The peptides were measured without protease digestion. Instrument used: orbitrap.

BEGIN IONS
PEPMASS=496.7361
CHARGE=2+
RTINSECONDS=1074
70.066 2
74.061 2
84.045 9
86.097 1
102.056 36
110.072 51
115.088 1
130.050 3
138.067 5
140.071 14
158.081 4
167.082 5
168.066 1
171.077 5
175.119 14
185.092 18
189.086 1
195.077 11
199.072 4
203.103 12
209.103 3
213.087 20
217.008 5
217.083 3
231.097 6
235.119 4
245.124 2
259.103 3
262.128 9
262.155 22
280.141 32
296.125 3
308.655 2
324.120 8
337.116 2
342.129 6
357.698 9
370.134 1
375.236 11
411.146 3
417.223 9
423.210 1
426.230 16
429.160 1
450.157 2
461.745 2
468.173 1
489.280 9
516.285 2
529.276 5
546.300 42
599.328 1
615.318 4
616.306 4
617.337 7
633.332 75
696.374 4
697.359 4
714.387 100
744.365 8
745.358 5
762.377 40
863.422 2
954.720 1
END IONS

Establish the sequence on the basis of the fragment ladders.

The precursor ion at m/z 496.7361 carries charge 2+, so its neutral mass is 991.458 Da.

y ions read from the C-terminal end; the starting point is water plus a proton (19.018):
y1 175.119: +156.101 = R
y2 262.155: +87.036 = S
y3 375.236: +113.081 = L/I
y4 489.280: +114.044 = N
y5 546.300: +57.020 = G
y6 633.332: +87.032 = S
y7 762.377: +129.045 = E
y8 863.422: +101.045 = T
Final y -> MH+: 129.04 = E

The match is the peptide ETESGNISR. Its calculated mass is 991.457 Da. Caveat: nothing in these steps tells L from I.

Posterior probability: 99%
Assigned peaks: 175.119 -> y1 | 262.155 -> y2 | 375.236 -> y3 | 489.280 -> y4 | 546.300 -> y5 | 633.332 -> y6 | 762.377 -> y7 | 863.422 -> y8 | 231.097 -> b2 | 245.124 -> y2-17 | 529.276 -> y5-17 | 615.318 -> y6-18 | 616.306 -> y6-17 | 308.655 -> y6-17^2 | 744.365 -> y7-18 | 423.210 -> y8-18^2 | 213.087 -> b2-18 | 342.129 -> b3-18 | 429.160 -> b4-18 | 102.056 -> a1 | 203.103 -> a2 | 189.086 -> ES-28 internal | 199.072 -> ES-18 internal | 217.083 -> ES internal | 259.103 -> SGN internal | 74.061 -> imm T | 84.045 -> imm E-18 | 86.097 -> imm L/I